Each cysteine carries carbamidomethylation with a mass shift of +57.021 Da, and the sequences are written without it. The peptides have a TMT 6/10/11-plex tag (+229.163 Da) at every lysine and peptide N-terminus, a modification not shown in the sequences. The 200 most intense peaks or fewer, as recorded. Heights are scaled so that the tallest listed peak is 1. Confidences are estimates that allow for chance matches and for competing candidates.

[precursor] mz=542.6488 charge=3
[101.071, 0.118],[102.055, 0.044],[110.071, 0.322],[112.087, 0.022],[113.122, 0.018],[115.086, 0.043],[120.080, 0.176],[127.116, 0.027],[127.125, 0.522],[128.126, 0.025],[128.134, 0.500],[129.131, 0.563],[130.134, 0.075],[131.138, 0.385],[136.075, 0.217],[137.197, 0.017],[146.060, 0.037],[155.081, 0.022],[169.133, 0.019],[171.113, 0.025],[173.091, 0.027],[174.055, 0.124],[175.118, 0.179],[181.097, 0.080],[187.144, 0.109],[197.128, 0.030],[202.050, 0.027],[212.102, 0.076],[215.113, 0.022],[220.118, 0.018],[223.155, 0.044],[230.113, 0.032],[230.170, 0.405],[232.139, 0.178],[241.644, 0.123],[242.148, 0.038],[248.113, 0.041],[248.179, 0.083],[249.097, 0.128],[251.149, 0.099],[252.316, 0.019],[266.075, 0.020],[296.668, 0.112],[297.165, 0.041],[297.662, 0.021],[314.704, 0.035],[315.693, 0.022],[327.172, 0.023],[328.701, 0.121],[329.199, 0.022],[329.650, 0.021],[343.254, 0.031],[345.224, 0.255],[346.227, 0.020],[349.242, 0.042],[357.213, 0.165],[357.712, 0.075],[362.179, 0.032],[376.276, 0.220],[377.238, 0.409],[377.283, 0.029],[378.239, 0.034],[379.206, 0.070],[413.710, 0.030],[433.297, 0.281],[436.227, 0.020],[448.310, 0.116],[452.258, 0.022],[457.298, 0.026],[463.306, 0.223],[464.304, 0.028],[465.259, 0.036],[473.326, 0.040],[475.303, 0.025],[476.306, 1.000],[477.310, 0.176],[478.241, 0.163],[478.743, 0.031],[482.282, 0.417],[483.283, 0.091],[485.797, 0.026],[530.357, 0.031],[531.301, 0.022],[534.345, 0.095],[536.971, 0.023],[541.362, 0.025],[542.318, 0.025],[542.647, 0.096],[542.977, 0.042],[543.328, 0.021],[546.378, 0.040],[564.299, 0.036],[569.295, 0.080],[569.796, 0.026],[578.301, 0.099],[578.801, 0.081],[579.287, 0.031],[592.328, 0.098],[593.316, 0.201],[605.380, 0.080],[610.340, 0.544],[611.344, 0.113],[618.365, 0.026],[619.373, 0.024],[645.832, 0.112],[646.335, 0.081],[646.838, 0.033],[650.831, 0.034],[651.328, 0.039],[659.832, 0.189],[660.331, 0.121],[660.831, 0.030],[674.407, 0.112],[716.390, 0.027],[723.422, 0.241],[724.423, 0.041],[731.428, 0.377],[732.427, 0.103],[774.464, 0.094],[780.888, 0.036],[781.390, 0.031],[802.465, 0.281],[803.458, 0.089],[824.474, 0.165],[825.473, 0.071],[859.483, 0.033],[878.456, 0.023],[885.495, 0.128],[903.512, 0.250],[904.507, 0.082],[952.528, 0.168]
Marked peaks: 175.12 [y1 +R], 232.14 [y2 +G], 345.22 [y3 +L], 482.28 [y4 +H], 241.64 [y4^2+], 610.34 [y5 +Q], 723.42 [y6 +I], 824.47 [y7 +T], 952.53 [y9 +GA], 377.24 [b1 +F], 476.31 [b2 +V], 674.41 [b4 +PT], 731.43 [b5 +G], 802.47 [b6 +A], 903.51 [b7 +T], 215.11 [y2-17], 465.26 [y4-17], 593.32 [y5-17], 297.17 [y5-17^2+], 885.50 [b7-18], 349.24 [a1], 448.31 [a2], 774.46 [a6], 536.97 [parent-17^3+], 542.65 [parent^3+], 155.08 [int. AT-18], 169.13 [int. VP-28], 171.11 [int. LG], 173.09 [int. AT], 197.13 [int. VP], 212.10 [int. TGA-18], 223.16 [int. HL-28], 230.11 [int. TGA], 242.15 [int. IQ], 251.15 [int. HL], 379.21 [int. IQH], 436.23 [int. QHLG], 101.07 [Imm-Q], 110.07 [Imm-H], 112.09 [Imm-R-17], 120.08 [Imm-F], 230.17 [intact tag], 127.13 [reporter ion], 128.13 [reporter ion], 128.13 [reporter ion], 129.13 [reporter ion], 130.13 [reporter ion], 131.14 [reporter ion], 346.23 [y3 13C], 378.24 [b1 13C], 477.31 [b2 13C], 483.28 [y4 13C], 542.98 [parent^3+ 13C], 611.34 [y5 13C], 724.42 [y6 13C], 732.43 [b5 13C], 825.47 [y7 13C], 904.51 [b7 13C]
Top candidate: FVPTGATIQHLGR
Est. probability: 99%
Chemical formula: C71[13C]4H121N20[15N]O19
Theoretical neutral mass: 1624.9252 Da
Precursor error: -0.4 ppm
Backbone bonds with an ion: 11 of 12
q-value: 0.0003
Residues whose order the peaks leave open: P3-T4

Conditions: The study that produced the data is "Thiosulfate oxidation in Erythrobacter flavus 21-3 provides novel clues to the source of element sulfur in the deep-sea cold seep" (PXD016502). Sample from Qipengyuania flava. The study asks how the cold-seep bacterium Erythrobacter flavus 21-3, which lacks the Sox complex, oxidises thiosulfate and makes zero-valent sulfur. TMT proteomics compared cells grown in 2216E medium with or without 40 mM thiosulfate, harvested at 18 h and 36 h, in three biological replicates. Candidate genes were then tested with knockout mutants. Recorded for this sample: strain: 21-3; genome: CP032228; material: cells; genotype: wild type; medium: 2216E marine broth in artificial seawater. The digestion used trypsin. Spectra were recorded on Q Exactive Plus using HCD fragmentation.